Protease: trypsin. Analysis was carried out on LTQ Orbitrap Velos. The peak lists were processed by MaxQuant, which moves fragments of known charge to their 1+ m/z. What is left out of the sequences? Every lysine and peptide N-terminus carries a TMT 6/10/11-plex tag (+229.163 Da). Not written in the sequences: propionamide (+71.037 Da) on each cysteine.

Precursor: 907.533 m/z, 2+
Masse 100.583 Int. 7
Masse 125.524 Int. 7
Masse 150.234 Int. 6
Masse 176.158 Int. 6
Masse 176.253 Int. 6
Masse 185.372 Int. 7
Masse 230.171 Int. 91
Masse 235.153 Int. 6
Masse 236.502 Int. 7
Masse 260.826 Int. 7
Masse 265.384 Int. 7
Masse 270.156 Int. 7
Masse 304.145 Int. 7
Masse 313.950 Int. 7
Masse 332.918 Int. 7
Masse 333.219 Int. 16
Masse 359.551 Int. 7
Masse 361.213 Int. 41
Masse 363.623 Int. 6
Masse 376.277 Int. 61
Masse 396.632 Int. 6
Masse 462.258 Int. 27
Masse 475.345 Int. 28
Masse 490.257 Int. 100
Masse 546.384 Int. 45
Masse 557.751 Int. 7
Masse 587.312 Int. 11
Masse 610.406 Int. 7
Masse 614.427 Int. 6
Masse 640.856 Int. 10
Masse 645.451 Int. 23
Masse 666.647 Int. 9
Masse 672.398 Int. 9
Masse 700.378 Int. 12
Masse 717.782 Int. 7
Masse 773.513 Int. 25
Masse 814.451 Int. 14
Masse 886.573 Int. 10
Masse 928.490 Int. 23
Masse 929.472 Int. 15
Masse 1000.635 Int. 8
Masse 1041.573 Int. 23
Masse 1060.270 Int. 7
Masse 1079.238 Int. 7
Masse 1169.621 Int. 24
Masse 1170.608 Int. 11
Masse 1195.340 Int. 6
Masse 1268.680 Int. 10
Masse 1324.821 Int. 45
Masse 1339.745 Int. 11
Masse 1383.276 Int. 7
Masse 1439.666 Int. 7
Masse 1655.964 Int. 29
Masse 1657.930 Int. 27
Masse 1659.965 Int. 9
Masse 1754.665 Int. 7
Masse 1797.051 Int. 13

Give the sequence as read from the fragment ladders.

The precursor sits at m/z 907.533 with charge 2+, so the neutral mass is 1813.051 Da.

y ladder (C-terminus first), start = water + proton (19.018):
y1 376.277: +357.259 = K(+229.16)
y2 475.345: +99.068 = V
y3 546.384: +71.039 = A
y4 645.451: +99.067 = V
y5 773.513: +128.062 = Q
y7 1000.635: +227.122 = a mass that would fit A + R, or L/I + N, or Q + V
y? 1324.821: +324.186 = unidentified residues
Subtracting the last y ion from MH+: 489.24 = a mass that would fit E + M, after taking off the terminal +229.16

Starting from a proton (1.007), the b series reads from the N-terminus:
b1 361.213: +360.206 = M with the terminal +229.16
b2 490.257: +129.044 = E
b3 587.312: +97.055 = P
b? 928.490: +341.178 = unidentified residues
b? 1041.573: +113.083 = L/I
b? 1169.621: +128.048 = Q
b? 1268.680: +99.059 = V
From the final b ion to the full peptide (MH+, water subtracted): 527.37 = unidentified residues

From b 587.312, y 1000.635 and the neutral mass: 227.12 = a mass that would fit A + R, or L/I + N, or Q + V
From b 928.490, y 1000.635 and the neutral mass: 114.06 = N

The steps fix MEP[gap 227.12]NLQVAVK, where a mass stands for residues that they leave open. L is written for L/I.

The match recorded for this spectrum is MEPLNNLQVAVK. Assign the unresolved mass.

LN accounts for the 227.12 gap (calc. 227.127).
Peptide mass: 1813.054 Da (calculated).

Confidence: 0.99
Identified fragments: intact tag (230.171), a1 (333.219), b1 (361.213), y1 (376.277), a2 (462.258), y2 (475.345), b2 (490.257), y3 (546.384), b3 (587.312), y4 (645.451), y5 (773.513), b6 (928.490), y7 (1000.635), b7 (1041.573), b8 (1169.621), b9 (1268.680), y10 (1324.821), b10 (1339.745)